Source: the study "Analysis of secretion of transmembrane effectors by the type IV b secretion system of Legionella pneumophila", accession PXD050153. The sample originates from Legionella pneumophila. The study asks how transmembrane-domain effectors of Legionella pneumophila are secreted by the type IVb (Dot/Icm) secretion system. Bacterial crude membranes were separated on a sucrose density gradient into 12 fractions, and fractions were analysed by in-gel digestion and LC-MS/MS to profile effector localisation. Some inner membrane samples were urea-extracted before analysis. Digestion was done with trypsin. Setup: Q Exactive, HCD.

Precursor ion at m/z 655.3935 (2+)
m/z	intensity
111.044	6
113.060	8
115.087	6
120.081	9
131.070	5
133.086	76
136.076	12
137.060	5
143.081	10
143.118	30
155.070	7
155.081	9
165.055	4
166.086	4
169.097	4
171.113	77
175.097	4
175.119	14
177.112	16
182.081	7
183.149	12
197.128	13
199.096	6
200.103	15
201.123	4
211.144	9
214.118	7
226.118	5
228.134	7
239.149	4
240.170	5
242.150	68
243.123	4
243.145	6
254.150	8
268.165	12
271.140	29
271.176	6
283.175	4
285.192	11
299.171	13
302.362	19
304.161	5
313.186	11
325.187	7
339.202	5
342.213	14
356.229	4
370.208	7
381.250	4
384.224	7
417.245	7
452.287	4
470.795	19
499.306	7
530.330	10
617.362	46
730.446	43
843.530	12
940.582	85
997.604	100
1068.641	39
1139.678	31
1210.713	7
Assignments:
175.119,y1 +R
304.161,y2 +E
417.245,y3 +L
530.330,y4 +L
617.362,y5 +S
730.446,y6 +L
843.530,y7 +L
940.582,y8 +P
470.795,y8++
997.604,y9 +G
499.306,y9++
1068.641,y10 +A
1139.678,y11 +A
1210.713,y12 +A
171.113,b2 +VA
242.150,b3 +A
313.186,b4 +A
370.208,b5 +G
143.118,a2
285.192,a4
342.213,a5
115.087,int. AA-CO
143.081,int. AA
155.081,int. GP
183.149,int. PL-CO
200.103,int. AAG
201.123,int. LS
211.144,int. PL
214.118,int. AAA
226.118,int. AGP
268.165,int. GPL
271.140,int. AAAG
339.202,int. AGPL
381.250,int. GPLL
Likeliest peptide: VAAAGPLLSLLER
Est. probability: 50%
Alternatives: VAAAGPILSLLER (50%)
The I/L forms fit the peaks equally well.